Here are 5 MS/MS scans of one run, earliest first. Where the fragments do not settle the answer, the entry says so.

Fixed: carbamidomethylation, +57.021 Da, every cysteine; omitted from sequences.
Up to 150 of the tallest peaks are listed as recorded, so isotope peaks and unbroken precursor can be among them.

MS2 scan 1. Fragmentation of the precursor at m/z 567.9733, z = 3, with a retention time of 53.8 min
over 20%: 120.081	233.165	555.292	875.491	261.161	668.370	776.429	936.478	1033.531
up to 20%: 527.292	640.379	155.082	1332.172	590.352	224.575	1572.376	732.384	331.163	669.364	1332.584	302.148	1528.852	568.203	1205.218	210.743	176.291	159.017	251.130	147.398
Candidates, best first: {"RDPSVIPGFVEELSR isolated at M+1": "90%"}
Marked peaks: y(6) at 732.384, y(8) at 936.478, y(9) at 1033.531, b(5) at 555.292, b(6) at 668.370, a(5) at 527.292, a(6) at 640.379, internal PGF at 302.148, imm F at 120.081

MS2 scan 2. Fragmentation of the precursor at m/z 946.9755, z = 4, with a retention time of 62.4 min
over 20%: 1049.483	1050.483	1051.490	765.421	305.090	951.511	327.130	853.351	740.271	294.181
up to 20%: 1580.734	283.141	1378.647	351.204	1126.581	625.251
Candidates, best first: not identified

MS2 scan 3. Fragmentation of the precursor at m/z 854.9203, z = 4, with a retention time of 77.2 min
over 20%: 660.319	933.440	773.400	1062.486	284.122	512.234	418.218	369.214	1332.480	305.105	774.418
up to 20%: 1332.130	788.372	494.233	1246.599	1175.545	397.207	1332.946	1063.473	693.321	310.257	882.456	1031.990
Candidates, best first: {"LAPEGIDIYYENVGGEHLQAALECLNQWGR isolated at M+1": "55%"}
Marked peaks: y(3) at 418.218, y(5) at 660.319, y(6) at 773.400, y(7) at 933.440, y(8) at 1062.486, y(9) at 1175.545, y(10) at 1246.599, internal PEG at 284.122, internal PEGI at 397.207, internal PEGID at 512.234

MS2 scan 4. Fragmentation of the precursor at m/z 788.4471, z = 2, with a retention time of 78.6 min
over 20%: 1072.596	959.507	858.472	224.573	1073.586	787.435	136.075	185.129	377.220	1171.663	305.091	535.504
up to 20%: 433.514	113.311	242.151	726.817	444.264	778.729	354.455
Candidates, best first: {"ALGYVLTALEEAVAR": "90%"}
Cleavage: one end was not made by the enzyme
Marked peaks: y(8) at 858.472, y(9) at 959.507, y(10) at 1072.596, y(11) at 1171.663, b(2) at 185.129, b(3) at 242.151, imm Y at 136.075

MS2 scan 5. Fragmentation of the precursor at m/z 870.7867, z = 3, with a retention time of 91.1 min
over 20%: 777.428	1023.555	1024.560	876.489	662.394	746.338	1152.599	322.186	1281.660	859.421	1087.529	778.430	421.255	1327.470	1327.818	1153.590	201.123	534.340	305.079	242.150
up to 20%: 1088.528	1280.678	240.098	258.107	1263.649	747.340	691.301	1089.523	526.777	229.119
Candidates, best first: {"LGAEEM[Oxidation]VILDLQQEFVDQIVFR isolated at M+2": "95%"}
Marked peaks: y(2) at 322.186, y(3) at 421.255, y(4) at 534.340, y(5) at 662.394, y(6) at 777.428, y(7) at 876.489, y(8) at 1023.555, y(9) at 1152.599, y(10) at 1280.678, b(3) at 242.150, b(7) at 746.338, b(8) at 859.421, b(10) at 1087.529, y(10)-NH3 at 1263.649, internal LD-CO at 201.123, internal LD at 229.119, internal QE-H2O at 240.098, internal QE at 258.107, b(7) M+1 at 747.340, y(6) M+1 at 778.430, y(8) M+1 at 1024.560, b(10) M+1 at 1088.528, b(10) M+2 at 1089.523

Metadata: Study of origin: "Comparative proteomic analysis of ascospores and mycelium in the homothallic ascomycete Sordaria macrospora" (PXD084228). Sample: Sordaria macrospora. The study compares the proteomes of wild-type Sordaria macrospora sexual spores (ascospores) and vegetative mycelium to understand spore stress resistance. Three biological replicates per stage were analysed by label-free quantitative LC-MS after gel fractionation of each sample. Conditions of this sample: genotype: wild type; medium: SWG medium. Enzyme: trypsin. Acquisition: HCD on Q Exactive HF.